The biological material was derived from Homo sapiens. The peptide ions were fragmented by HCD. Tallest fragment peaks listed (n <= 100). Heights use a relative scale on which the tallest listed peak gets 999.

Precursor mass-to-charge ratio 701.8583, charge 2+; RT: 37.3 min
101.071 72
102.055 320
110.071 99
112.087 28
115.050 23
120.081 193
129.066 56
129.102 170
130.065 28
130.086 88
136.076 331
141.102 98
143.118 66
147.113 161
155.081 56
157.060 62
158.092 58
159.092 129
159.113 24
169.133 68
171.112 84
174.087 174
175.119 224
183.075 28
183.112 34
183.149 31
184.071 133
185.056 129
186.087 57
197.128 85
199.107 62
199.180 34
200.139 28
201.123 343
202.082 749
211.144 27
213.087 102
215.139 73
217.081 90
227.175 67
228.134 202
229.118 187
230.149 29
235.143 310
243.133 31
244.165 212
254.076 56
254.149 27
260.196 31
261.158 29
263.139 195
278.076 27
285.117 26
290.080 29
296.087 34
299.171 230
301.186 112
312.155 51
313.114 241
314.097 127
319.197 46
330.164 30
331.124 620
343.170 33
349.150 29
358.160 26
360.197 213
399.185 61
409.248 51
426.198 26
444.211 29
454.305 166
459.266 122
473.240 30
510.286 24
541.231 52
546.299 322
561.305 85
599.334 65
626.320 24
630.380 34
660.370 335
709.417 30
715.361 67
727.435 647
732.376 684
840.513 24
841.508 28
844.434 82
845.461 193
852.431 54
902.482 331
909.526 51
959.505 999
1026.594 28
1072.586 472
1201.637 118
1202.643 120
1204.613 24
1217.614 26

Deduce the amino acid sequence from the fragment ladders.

From precursor m/z 701.8583 and charge 2+, the neutral mass comes to 1401.702 Da.

The y-ion series, read from the C-terminus, with a start of 19.018 (water plus a proton):
y1 175.119: +156.101 = R
y3 360.197: +185.078 = a gap consistent with A + N, or G + Q
y4 459.266: +99.069 = V
y5 546.299: +87.033 = S
y6 732.376: +186.077 = W
y7 845.461: +113.085 = L/I
y8 902.482: +57.021 = G
y9 959.505: +57.023 = G
y10 1072.586: +113.081 = L/I
y11 1201.637: +129.051 = E
Step from the last y ion to MH+: 201.07 = a gap consistent with N + S

In the b series, reading runs from the N-terminus and begins at a proton (1.007):
b2 202.082: +201.075 = a gap consistent with N + S
b3 331.124: +129.042 = E
b4 444.211: +113.087 = L/I

Putting the steps together: [201.075 Da]ELGGLWSV[185.078 Da]R. This is not a full sequence. Any L could be I.

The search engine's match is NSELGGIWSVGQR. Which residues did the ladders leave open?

NS accounts for the 201.075 gap (calc. 201.075).
GQ accounts for the 185.078 gap (calc. 185.080).
The whole peptide comes to 1401.700 Da, against 1401.702 measured.

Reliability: 0.99
Fragment ions:
| m/z | ion |
|---|---|
| 175.119 | y1 +R |
| 360.197 | y3 +GQ |
| 459.266 | y4 +V |
| 546.299 | y5 +S |
| 732.376 | y6 +W |
| 845.461 | y7 +I |
| 902.482 | y8 +G |
| 959.505 | y9 +G |
| 1072.586 | y10 +L |
| 1201.637 | y11 +E |
| 202.082 | b2 +NS |
| 331.124 | b3 +E |
| 444.211 | b4 +L |
| 158.092 | y1-NH3 |
| 343.170 | y3-NH3 |
| 184.071 | b2-H2O |
| 185.056 | b2-NH3 |
| 313.114 | b3-H2O |
| 314.097 | b3-NH3 |
| 426.198 | b4-H2O |
| 174.087 | a2 |
| 115.050 | internal GG |
| 143.118 | internal LG-CO |
| 171.112 | internal LG |
| 186.087 | internal GQ |
| 215.139 | internal EL-CO |
| 217.081 | internal SE |
| 228.134 | internal LGG |
| 243.133 | internal EL |
| 312.155 | internal SEL-H2O |
| 330.164 | internal SEL |
| 101.071 | immonium Q |
| 102.055 | immonium E |
| 112.087 | immonium R-NH3 |
| 159.092 | immonium W |
| 1202.643 | y11 iso1 |